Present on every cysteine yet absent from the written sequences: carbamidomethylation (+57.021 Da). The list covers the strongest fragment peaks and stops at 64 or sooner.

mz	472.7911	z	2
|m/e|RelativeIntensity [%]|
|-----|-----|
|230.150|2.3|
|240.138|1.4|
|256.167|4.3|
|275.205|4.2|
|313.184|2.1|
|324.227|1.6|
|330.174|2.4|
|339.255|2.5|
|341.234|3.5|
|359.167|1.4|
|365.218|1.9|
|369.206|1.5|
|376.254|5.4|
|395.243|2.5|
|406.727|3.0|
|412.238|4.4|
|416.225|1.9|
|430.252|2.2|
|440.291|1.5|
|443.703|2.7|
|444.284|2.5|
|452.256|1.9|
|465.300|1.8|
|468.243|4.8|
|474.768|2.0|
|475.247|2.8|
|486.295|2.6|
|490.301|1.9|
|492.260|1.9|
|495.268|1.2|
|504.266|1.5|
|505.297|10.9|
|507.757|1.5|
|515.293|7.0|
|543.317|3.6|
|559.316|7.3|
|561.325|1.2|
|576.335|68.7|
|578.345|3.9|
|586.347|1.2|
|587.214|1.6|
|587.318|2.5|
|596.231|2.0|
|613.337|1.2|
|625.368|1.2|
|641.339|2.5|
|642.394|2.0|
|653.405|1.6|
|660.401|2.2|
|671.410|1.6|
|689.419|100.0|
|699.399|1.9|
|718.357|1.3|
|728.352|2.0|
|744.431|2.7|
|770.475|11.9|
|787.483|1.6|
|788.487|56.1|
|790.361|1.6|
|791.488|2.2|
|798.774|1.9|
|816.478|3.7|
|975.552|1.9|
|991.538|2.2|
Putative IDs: {"GVVLAETKK": "99%"}
Elemental formula: C42H77N11O13
Theoretical neutral mass: 943.5702 Da
Intensity explained: 71%
Bond coverage: 7 of 8
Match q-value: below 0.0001
Order not fixed by the main ion series: none
Fragment matches:
230.150 internal-TK
256.167 b3
275.205 y2
376.254 y3
440.291 b5
444.284 y8²⁺
505.297 y4
559.316 y5-NH3
576.335 y5
671.410 y6-H2O
689.419 y6
770.475 y7-H2O
788.487 y7

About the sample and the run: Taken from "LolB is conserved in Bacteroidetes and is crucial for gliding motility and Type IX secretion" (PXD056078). Sample source (organism): Flavobacterium johnsoniae. Digestion: trypsin. Tandem mass spectra were obtained on timsTOF Pro.